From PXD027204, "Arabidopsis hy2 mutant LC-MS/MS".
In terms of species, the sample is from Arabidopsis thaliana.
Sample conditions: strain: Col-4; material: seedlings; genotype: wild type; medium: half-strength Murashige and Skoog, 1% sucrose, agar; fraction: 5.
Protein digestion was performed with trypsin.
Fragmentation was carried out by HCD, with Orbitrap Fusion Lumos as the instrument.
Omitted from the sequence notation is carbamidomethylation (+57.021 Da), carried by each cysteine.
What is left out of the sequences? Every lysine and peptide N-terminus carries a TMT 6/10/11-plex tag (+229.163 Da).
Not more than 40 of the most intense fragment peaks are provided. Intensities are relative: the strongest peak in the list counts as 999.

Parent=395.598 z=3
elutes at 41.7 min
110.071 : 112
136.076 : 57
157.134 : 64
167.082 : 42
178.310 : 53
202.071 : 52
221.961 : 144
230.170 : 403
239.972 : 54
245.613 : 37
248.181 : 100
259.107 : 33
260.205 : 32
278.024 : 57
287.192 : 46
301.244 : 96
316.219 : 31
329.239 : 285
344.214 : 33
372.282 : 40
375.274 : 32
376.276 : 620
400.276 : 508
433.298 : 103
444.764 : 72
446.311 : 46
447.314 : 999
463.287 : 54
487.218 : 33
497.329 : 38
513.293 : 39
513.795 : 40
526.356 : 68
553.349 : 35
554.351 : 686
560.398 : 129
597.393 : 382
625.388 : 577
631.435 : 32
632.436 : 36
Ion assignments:
- whole tag, 230.170
- a_1, 301.244
- y_4^2, 316.219
- b_1, 329.239
- a_2, 372.282
- y_1, 376.276
- b_2, 400.276
- y_2, 447.314
- b_3, 497.329
- a_4, 526.356
- b_4, 554.351
- y_3, 560.398
- a_5, 597.393
- b_5, 625.388
- y_4, 631.435
Best match: VAPGALAK
Chance of being right: 99%
Alternative assignments: n/a
Modified residues: only the fixed ones
Theoretical neutral mass: 1183.7694 Da
Share of listed intensity explained: 78%
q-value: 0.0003
Order not fixed by the main ion series: none